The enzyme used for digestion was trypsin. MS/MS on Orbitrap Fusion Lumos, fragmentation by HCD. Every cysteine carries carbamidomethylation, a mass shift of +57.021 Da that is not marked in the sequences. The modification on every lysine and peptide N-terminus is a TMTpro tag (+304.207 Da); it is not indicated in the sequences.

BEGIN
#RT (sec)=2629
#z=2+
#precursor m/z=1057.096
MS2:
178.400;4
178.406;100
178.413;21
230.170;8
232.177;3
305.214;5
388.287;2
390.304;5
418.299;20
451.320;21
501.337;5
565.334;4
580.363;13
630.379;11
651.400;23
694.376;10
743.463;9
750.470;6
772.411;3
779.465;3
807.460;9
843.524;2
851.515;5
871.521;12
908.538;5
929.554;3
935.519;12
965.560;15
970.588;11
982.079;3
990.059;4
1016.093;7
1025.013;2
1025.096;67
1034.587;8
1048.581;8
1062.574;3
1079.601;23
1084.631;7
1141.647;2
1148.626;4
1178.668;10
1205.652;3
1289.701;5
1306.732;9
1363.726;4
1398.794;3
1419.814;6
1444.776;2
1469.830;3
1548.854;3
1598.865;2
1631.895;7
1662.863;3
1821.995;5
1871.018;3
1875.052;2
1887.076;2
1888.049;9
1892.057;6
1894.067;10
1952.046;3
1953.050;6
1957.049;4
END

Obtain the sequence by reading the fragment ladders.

Since the precursor at m/z 1057.096 has charge 2+, its neutral mass is 2112.177 Da.

Series: y; read from: C-terminus; start: water plus a proton (19.018):
y1 451.320: +432.302 = K(+304.21)
y2 580.363: +129.043 = E
y3 651.400: +71.037 = A
y4 750.470: +99.070 = V
y5 851.515: +101.045 = T
y6 908.538: +57.023 = G
y7 965.560: +57.022 = G
y8 1079.601: +114.041 = N
y9 1178.668: +99.067 = V
y10 1306.732: +128.064 = Q
y11 1419.814: +113.082 = L/I
y12 1548.854: +129.040 = E
What is left from the last y ion to MH+: 564.33 = a gap, perhaps L/I + M(+15.99), or P + Y, after taking off the terminal +304.21

Series: b; read from: N-terminus; start: a proton (1.007):
b1 418.299: +417.292 = L/I with the terminal +304.21
b2 565.334: +147.035 = M(+15.99)
b3 694.376: +129.042 = E
b4 807.460: +113.084 = L/I
b5 935.519: +128.059 = Q
b6 1034.587: +99.068 = V
b7 1148.626: +114.039 = N
b8 1205.652: +57.026 = G
b10 1363.726: +158.074 = a gap, perhaps A + S, or G + T
b? 1662.863: +299.137 = an unresolved gap
The gap from the last b ion to the whole peptide (MH+, less water) is 432.31, which corresponds to K(+304.21)

With a calculated mass of 2112.175 Da, LM(+15.99)EIQVNGGTVAEK is the matched peptide. The ladders do not distinguish L from I.

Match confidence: high
Fragment matches: 1025.096 precursor-CH4SO++, 651.400 y3, 1079.601 y8, 451.320 y1, 418.299 b1, 965.560 y7, 580.363 y2, 871.521 b5-CH4SO, 935.519 b5, 630.379 b3-CH4SO, 970.588 b6-CH4SO, 694.376 b3, 1178.668 y9, 1306.732 y10, 807.460 b4, 743.463 b4-CH4SO, 1048.581 precursor-NH3++, 1034.587 b6, 1631.895 y13-CH4SO, 1084.631 b7-CH4SO, 750.470 y4, 1419.814 y11, 305.214 tag ion, 908.538 y6, 501.337 b2-CH4SO, 851.515 y5, 390.304 a1, 1289.701 y10-NH3, 1148.626 b7, 565.334 b2, 1363.726 b10, 1398.794 b11-CH4SO, 1205.652 b8, 1469.830 b12-CH4SO, 1662.863 b13, 1548.854 y12, 779.465 a4, 1062.574 y8-NH3, 1598.865 b13-CH4SO, 1141.647 b8-CH4SO, 1444.776 b11-H2O